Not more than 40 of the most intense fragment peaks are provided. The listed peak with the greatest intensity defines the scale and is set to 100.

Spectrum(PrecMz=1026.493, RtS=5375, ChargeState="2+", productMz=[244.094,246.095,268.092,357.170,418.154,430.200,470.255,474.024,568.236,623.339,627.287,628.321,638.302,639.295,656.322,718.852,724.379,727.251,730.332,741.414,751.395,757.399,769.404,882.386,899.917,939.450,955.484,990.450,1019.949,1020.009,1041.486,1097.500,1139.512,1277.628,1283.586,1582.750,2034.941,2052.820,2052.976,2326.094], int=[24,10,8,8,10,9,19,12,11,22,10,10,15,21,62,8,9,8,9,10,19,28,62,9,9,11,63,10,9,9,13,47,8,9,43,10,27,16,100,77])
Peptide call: ENIIDAIWGSESNYEAIK
Certainty: 90%
PTMs: none | Chemical formula: C91H138N22O32 | Monoisotopic mass: 2050.9848 Da | Backbone bonds with an ion: 7 of 17 | Species: Bos taurus | Measured neutral mass: 2050.971 Da | Order not fixed by the main ion series: E1-N2, D5-A6, G9-N13, Y14-K18
Fragment ions: 623.34 -> y5, 1097.50 -> y10, 1283.59 -> y11, 1582.75 -> y14, 244.09 -> b2, 357.17 -> b3, 470.26 -> b4, 656.32 -> b6, 769.40 -> b7, 955.48 -> b8, 638.30 -> b6-H2O, 639.30 -> b6-NH3, 751.40 -> b7-H2O, 741.41 -> a7, 418.15 -> int. SESN

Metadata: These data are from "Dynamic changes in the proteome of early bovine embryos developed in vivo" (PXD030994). Organism of origin: Bos taurus. The sample: strain: Holstein (donor dams); material: pooled embryos; setting: developed in vivo; time: blastocyst. Peptides were generated by digestion with trypsin. MS/MS acquired on timsTOF Pro.